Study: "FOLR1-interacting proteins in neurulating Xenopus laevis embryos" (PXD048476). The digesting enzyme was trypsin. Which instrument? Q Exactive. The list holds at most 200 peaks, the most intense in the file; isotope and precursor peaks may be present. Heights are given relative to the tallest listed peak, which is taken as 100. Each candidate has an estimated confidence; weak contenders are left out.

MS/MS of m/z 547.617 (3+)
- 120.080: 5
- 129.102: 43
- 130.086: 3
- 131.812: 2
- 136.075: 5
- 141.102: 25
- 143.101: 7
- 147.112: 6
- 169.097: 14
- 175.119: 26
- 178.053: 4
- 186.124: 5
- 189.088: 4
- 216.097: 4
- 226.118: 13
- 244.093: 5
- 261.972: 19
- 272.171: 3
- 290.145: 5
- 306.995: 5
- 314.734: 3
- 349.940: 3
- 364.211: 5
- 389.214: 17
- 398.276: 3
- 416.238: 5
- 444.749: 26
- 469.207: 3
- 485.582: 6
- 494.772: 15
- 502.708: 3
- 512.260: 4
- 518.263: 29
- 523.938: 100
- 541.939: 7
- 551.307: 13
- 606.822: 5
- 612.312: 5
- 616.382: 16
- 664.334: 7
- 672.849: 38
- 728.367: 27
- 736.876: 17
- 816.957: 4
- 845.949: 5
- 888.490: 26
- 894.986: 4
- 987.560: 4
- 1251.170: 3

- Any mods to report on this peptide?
  Modifications to report: none.

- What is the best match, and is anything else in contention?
  APQNENVGSQVKVDR - confident, 99%

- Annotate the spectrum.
  141.102,a2
169.097,b2
175.119,y1
216.097,internal SQ
226.118,internal PQ
244.093,internal NE
290.145,y2
364.211,y6-NH3(2+)
389.214,y3
416.238,y7(2+)
444.749,y8(2+)
469.207,internal PQNE
523.938,y14(3+)
541.939,p-NH3(3+)
551.307,y10(2+)
606.822,y11-H2O(2+)
616.382,y5
664.334,y12-NH3(2+)
672.849,y12(2+)
728.367,y13-NH3(2+)
736.876,y13(2+)
888.490,y8
987.560,y9